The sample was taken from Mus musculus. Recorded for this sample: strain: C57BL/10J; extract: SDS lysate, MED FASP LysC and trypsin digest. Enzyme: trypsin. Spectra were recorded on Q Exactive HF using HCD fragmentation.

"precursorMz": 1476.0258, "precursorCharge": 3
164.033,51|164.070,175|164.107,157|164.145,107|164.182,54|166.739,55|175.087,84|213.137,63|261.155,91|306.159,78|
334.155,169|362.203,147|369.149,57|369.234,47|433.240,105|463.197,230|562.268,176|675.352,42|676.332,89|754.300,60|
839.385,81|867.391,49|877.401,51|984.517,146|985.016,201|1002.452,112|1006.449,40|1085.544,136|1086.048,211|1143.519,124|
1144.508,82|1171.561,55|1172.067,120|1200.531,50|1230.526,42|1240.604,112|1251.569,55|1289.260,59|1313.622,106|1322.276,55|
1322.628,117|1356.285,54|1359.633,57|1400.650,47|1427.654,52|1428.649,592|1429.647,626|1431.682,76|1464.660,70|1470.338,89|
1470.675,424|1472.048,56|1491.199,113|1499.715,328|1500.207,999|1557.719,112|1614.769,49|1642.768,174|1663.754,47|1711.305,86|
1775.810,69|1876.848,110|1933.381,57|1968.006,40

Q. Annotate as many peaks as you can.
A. y3+ +GGK 261.155, y4+ +T 362.203, y5+ +A 433.240, y7+ +NE 676.332, y8+ +Y 839.385, y9+ +Y 1002.452, y17+ 1968.006, y17++ 984.517, y19++ +SD 1085.544, y21++ +GD 1171.561, y25++ 1400.650, y27++ +PT 1499.715, b2+ +FW 334.155, b3+ +E 463.197, b4+ +V 562.268, b5+ +I 675.352, b7+ +SD 877.401, b8+ +E 1006.449, b9+ +H 1143.519, b10+ +G 1200.531, b11+ +I 1313.622, b12+ +D 1428.649, y27-NH3++ 1491.199, a2+ 306.159, p-NH3+++ 1470.338, y17++ M+1 985.016, y19++ M+1 1086.048, y21++ M+1 1172.067, b12+ M+1 1429.647, p-NH3+++ M+1 1470.675, y27++ M+1 1500.207

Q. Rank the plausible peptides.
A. FWEVISDEHGIDPTGTYHGDSDLQLERINVYYNEATGGK, probability 0.99

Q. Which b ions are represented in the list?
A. b2, b3, b4, b5, b7, b8, b9, b10, b11 and b12.

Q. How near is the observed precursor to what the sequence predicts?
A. Compared with the calculated m/z (1476.0227), the error amounts to +2.1 ppm.

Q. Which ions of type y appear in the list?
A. y3, y4, y5, y7, y8, y9, y17, y19, y21, y25 and y27.